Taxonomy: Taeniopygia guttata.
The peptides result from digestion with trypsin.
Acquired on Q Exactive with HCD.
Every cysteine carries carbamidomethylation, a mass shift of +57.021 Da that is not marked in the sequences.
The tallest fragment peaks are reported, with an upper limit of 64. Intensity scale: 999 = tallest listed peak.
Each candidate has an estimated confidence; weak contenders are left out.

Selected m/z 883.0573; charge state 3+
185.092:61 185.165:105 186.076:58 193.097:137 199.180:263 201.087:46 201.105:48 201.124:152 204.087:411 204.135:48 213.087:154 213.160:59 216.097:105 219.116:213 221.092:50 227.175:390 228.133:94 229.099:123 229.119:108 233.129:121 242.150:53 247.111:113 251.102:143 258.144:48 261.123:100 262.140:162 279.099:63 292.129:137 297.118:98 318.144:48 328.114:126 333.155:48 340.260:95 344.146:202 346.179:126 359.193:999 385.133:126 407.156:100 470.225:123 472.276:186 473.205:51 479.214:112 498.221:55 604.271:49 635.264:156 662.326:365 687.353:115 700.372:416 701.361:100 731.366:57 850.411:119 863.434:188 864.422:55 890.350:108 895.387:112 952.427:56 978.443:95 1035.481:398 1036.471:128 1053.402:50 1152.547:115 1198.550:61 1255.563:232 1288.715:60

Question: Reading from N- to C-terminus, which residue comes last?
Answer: Lysine [K].

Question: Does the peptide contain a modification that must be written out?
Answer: No modification to report.

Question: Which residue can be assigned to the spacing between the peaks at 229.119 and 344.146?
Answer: Taking the difference yields 115.027, in agreement with aspartate (D), residue mass 115.027.

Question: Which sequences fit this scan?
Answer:
* VEDYQPYPDDGLGYGDYPMLPDK (secure, 99%)

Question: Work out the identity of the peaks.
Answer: {"201.124": "a2", "228.133": "internal-GLG", "229.119": "b2", "262.140": "y2", "328.114": "internal-PDD", "344.146": "b3", "359.193": "y3", "385.133": "internal-PDDG", "407.156": "internal-DYQ", "472.276": "y4", "473.205": "internal-PYPD", "498.221": "internal-PDDGL", "635.264": "b5", "700.372": "y6", "863.434": "y7", "895.387": "b7", "1035.481": "y9", "1198.550": "y10", "1255.563": "y11"}

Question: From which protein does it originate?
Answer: NADH dehydrogenase [ubiquinone] 1 beta subcomplex subunit 8, mitochondrial (B5G3W5), residues 64 to 86.

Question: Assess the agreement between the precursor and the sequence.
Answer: Theory gives m/z 883.0563; the error is then +1.1 ppm.